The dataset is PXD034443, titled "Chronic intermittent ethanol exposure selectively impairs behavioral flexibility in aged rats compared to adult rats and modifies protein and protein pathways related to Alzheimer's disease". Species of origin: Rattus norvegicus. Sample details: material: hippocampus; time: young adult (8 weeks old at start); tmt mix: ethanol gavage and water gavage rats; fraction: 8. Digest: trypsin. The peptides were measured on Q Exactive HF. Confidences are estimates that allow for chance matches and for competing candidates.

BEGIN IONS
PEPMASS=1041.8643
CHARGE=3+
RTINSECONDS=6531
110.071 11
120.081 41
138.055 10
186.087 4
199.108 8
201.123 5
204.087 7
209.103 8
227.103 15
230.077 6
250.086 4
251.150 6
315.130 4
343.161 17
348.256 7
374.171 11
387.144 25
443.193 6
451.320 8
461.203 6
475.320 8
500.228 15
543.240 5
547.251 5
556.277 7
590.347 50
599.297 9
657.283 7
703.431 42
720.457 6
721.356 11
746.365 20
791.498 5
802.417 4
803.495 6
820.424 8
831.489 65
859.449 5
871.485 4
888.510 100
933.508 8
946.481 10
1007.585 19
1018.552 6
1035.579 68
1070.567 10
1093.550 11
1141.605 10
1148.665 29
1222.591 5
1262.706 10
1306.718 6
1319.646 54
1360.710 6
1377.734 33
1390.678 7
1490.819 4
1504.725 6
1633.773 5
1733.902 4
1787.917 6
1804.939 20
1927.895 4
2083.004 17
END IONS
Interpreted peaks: 250.086 -> y(2)+ +AC[+57.0215] | 387.144 -> y(3)+ +H | 500.228 -> y(4)+ +L | 599.297 -> y(5)+ +V | 746.365 -> y(6)+ +F | 859.449 -> y(7)+ +I | 946.481 -> y(8)+ +S | 1093.550 -> y(9)+ +F | 1222.591 -> y(10)+ +E | 1319.646 -> y(11)+ +P | 1390.678 -> y(12)+ +A | 1504.725 -> y(13)+ +N | 1633.773 -> y(14)+ +E | 475.320 -> b(2)+ +[+304.2071]-GL | 590.347 -> b(3)+ +D | 703.431 -> b(4)+ +L | 831.489 -> b(5)+ +Q | 888.510 -> b(6)+ +G | 1035.579 -> b(7)+ +F | 1148.665 -> b(8)+ +L | 1262.706 -> b(9)+ +N | 1377.734 -> b(10)+ +D | 1490.819 -> b(11)+ +L | 1733.902 -> b(13)+ +EN | 1804.939 -> b(14)+ +A | 871.485 -> b(6)-NH3+ | 1018.552 -> b(7)-NH3+ | 1360.710 -> b(10)-NH3+ | 1787.917 -> b(14)-NH3+ | 803.495 -> a(5)+ | 1007.585 -> a(7)+ | 186.087 -> int QG | 199.108 -> int PE-CO | 201.123 -> int SI | 209.103 -> int HA | 227.103 -> int PE | 230.077 -> int ND | 251.150 -> int LH | 315.130 -> int ENA | 343.161 -> int LND | 374.171 -> int PEF | 461.203 -> int PEFS | 721.356 -> int PEFSIF | 110.071 -> imm(H) | 120.081 -> imm(F)
Best match: [+304.2071]-GLDLQGFLNDLENAPEFSIFVLHAC[+57.0215]
ID confidence: very high, 99%
Chemical formula: C136[13C]7H216N32[15N]2O42S
Theoretical neutral mass: 3122.5708 Da
Matched intensity: 85%
Backbone bonds with an ion: 22 of 24
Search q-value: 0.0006
Species: Rattus norvegicus
Measured neutral mass: 3122.571 Da